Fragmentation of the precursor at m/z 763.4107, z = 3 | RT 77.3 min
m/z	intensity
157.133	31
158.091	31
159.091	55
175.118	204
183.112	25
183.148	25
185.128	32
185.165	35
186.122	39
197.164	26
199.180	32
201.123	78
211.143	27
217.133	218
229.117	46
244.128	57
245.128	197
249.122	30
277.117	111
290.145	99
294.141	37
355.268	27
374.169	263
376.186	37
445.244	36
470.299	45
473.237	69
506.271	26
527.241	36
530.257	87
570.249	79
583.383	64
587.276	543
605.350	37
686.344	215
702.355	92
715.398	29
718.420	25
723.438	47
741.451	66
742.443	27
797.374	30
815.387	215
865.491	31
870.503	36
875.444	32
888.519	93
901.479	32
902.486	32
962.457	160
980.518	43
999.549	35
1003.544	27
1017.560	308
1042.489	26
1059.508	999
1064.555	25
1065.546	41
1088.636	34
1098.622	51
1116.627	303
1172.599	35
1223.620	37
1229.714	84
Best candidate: KLIDLGTFEVIPFEVPAEDR, 0.99
Molecular formula: C106H166N24O32; Theoretical neutral mass: 2287.2100 Da; Backbone bonds with an ion: 14 of 19; Protein's organism: Phaeodactylum tricornutum; Observed mass: 2287.210 Da; Order not shown by the fragments: K1-I3, G6-T7, P16-E18
Annotated peaks: y1 at 175.12; y2 at 290.15; y5 at 587.28; y5++ at 294.14; y6 at 686.34; y7 at 815.39; y8 at 962.46; y9 at 1059.51; y9++ at 530.26; y10 at 1172.60; b3 at 355.27; b4 at 470.30; b5 at 583.38; b7 at 741.45; b8 at 888.52; b9 at 1017.56; b10 at 1116.63; b11 at 1229.71; y1-NH3 at 158.09; y5-NH3 at 570.25; y7-H2O at 797.37; y9-NH3 at 1042.49; b7-H2O at 723.44; b8-H2O at 870.50; b9-H2O at 999.55; b10-H2O at 1098.62; a10 at 1088.64; int(IP-CO) at 183.15; int(ID-CO) at 201.12; int(IP) at 211.14; int(PF-CO) at 217.13; int(ID) at 229.12; int(PF) at 245.13; int(TF) at 249.12; int(FE) at 277.12; int(PFE) at 374.17; int(FEV) at 376.19; int(PFEV) at 473.24

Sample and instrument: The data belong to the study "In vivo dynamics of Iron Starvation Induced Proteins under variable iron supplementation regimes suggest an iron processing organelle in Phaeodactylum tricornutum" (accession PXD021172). The sample was sourced from Phaeodactylum tricornutum. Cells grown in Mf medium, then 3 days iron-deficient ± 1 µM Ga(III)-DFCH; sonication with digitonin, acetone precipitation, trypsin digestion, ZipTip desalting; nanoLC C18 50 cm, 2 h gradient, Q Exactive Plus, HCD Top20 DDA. The peptides come from proteins digested with trypsin. What were the spectra measured on? Q Exactive Plus.